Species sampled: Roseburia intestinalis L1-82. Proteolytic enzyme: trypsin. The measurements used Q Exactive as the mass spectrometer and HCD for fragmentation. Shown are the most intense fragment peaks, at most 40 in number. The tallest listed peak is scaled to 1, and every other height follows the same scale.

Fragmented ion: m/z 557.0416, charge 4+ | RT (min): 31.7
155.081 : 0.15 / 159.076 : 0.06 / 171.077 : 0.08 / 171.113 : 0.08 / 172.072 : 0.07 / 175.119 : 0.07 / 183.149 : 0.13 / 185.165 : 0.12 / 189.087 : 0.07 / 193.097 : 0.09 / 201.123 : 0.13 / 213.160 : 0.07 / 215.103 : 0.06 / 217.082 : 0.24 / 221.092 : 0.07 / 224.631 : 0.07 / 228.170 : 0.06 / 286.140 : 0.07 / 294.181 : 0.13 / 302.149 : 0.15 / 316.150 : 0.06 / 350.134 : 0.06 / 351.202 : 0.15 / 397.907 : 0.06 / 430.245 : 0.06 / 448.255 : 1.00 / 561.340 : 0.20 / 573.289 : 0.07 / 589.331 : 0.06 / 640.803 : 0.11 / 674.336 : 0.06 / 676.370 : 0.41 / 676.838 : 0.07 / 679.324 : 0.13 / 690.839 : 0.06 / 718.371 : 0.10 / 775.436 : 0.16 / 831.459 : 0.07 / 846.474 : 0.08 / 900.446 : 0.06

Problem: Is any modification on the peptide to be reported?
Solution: No reportable modification.

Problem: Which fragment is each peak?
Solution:
294.181  y2
351.202  y3
448.255  y4
224.631  y4 2+
561.340  y5
676.370  y6
775.436  y7
846.474  y8
217.082  b2
316.150  b3
573.289  b5
674.336  b6
640.803  b11 2+
430.245  y4-H2O
189.087  a2
155.081  int. PG
171.113  int. VA
193.097  int. GY-CO
215.103  int. DV
221.092  int. GY
228.170  int. VK
286.140  int. AVD
302.149  int. PGF
350.134  int. GYE

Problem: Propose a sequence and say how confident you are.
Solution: TDVKETEKGYEVAVDLPGFK (99%)

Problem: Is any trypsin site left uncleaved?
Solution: No cut occurred after K4 and K8, so the count is 2.

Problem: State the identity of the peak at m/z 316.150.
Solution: m/z 316.150 represents b3, namely the first 3 residues (TDV), charge 1+.

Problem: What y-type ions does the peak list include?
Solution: y2, y3, y4, y5, y6, y7 and y8.